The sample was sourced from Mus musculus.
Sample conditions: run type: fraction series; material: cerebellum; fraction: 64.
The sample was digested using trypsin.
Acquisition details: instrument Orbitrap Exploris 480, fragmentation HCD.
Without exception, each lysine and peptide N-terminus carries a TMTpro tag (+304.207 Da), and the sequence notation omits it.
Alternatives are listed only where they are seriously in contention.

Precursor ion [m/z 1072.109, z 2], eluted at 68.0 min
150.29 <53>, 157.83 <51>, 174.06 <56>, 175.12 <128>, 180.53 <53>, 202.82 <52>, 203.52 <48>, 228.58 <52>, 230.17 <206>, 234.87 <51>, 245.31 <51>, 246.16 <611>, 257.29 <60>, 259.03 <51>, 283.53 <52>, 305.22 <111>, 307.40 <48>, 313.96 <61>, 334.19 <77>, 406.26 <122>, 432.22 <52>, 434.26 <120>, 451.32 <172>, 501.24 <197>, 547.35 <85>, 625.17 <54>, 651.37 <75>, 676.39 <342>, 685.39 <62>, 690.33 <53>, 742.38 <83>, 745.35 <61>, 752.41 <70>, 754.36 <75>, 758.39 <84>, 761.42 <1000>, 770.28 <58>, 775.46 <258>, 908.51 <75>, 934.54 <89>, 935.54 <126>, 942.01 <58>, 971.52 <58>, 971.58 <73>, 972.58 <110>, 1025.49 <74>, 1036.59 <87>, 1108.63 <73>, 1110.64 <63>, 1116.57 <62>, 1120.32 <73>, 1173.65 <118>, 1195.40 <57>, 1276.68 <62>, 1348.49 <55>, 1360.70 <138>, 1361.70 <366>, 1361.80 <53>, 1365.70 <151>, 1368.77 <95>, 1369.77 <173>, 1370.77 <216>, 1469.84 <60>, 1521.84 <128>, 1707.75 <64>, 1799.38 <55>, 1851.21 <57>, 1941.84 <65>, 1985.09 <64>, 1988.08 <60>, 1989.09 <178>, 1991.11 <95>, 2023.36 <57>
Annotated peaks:
* 305.22 = intact tag
* 406.26 = a1
* 434.26 = b1
* 451.32 = y1
* 547.35 = b2
* 676.39 = b3
* 775.46 = b4
* 934.54 = y6
* 971.58 = b6
* 1108.63 = b7
* 1368.77 = y10
Best hit: ELEVPVHTGPNSQK (high, 99%)
Elemental formula: C82[13C]14H157N21[15N]4O29
Calculated monoisotopic mass: 2142.1930 Da
Intensity explained: 19%
Bond coverage: 8 of 13
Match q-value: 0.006
Protein match: A-kinase anchor protein 12 (Akap12, Q9WTQ5)
Measured neutral mass: 2142.203 Da